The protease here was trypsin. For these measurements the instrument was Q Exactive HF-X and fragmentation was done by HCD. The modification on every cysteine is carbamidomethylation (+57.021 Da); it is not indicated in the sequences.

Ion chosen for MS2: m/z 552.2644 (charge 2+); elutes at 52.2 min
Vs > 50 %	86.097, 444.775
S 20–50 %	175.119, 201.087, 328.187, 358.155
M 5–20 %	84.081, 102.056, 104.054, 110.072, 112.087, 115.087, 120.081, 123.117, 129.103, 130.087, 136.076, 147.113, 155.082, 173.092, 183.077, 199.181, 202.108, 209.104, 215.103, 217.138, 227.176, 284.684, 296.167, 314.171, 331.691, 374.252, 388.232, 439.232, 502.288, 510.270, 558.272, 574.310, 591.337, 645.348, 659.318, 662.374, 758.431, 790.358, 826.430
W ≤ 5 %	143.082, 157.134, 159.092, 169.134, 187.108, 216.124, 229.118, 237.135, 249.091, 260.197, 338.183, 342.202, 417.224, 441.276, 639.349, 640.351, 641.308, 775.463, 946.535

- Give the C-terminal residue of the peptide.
  That is methionine (M).

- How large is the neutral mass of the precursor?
  1102.514 Da, the result of (m/z minus 1.00728) times 2.

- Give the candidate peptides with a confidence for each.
  EALMTTVHAM
P(correct): 0.99

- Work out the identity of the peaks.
  imm L/I 86.097, a1 102.056, imm M 104.054, imm H 110.072, a2 173.092, b2-H2O 183.077, b2 201.087, b3 314.171, internal-TVH 338.183, y3 358.155, internal-TTVH 439.232, y5 558.272, y6-H2O 641.308, y6 659.318, y7 790.358